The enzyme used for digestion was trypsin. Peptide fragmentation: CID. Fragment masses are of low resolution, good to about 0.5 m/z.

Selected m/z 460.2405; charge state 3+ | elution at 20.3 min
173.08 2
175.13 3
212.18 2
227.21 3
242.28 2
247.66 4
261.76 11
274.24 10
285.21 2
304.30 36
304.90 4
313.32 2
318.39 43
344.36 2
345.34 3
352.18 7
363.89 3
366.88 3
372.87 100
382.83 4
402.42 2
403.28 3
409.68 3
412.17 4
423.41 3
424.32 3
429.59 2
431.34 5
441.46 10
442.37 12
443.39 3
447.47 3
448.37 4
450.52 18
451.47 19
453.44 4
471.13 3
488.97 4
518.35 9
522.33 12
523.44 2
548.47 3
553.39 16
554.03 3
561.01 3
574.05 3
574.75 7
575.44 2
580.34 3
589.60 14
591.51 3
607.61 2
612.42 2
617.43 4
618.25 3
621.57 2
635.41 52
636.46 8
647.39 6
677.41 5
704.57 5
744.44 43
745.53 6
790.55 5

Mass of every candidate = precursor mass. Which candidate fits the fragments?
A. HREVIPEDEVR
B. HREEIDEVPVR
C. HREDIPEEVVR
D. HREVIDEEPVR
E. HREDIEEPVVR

Candidate A: HREVIPEDEVR.

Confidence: very high
Assignments: 175.13 y1; 274.24 y2; 403.28 y3; 518.35 y4; 647.39 y5; 744.44 y6; 372.87 y6++; 522.33 b4; 261.76 b4++; 635.41 b5; 318.39 b5++; 431.34 b7++; 553.39 b9++; 617.43 b5-H2O; 523.44 b4 iso1; 636.46 b5 iso1; 745.53 y6 iso1